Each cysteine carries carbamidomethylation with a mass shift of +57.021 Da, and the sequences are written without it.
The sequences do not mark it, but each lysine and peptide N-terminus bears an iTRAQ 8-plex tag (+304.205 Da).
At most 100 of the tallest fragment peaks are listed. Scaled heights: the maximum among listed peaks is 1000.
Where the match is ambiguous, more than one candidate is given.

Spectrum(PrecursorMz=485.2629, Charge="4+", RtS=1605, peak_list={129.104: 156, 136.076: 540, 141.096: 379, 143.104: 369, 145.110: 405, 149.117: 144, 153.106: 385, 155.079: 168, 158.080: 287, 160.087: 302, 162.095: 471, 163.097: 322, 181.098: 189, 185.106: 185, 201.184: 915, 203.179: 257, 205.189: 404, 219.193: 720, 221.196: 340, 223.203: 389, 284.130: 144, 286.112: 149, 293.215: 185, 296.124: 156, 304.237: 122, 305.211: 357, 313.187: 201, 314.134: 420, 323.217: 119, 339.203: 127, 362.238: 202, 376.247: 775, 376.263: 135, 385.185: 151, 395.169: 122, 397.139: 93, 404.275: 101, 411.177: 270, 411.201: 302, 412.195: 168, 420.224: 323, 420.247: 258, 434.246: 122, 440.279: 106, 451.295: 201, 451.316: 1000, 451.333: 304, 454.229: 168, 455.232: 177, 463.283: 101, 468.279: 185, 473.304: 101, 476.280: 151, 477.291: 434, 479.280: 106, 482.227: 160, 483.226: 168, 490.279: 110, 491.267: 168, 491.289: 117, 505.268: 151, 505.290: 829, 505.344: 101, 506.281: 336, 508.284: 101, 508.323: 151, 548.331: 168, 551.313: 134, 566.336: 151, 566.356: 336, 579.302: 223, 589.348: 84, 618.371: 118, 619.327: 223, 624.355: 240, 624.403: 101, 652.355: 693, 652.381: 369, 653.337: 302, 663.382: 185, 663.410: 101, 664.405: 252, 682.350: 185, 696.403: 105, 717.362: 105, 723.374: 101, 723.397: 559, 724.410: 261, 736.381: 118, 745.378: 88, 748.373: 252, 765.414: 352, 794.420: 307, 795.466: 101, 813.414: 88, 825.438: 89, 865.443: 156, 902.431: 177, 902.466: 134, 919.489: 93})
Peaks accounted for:
451.316 → y1 +K
566.336 → y2 +D
663.410 → y3 +P
376.247 → b1 +A
505.290 → b2 +E
652.355 → b3 +F
723.397 → b4 +A
794.420 → b5 +A
548.331 → y2-H2O
477.291 → a2
624.355 → a3
296.124 → internal PTD-H2O
314.134 → internal PTD
305.211 → tag ion
Possible peptides:
1. AEFAAPPTDAPDK (confident)
Mods: only the fixed ones | Chemical formula: C73[13C]14H136N20[15N]2O27 | Theoretical neutral mass: 1937.0356 Da | Error: -6.7 ppm | Cleavages seen: 8 of 12 | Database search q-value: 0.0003 | Protein: Ribosomal RNA-processing protein 43 (EXOSC8, A0ABI7ZHA1) | Location: 69-81 | Order not shown by the fragments: P6-A10

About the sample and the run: Sample origin: Felis catus. Recorded for this sample: time: 7 days post-infection. The proteins were cleaved with trypsin. The instrument used was TripleTOF 5600.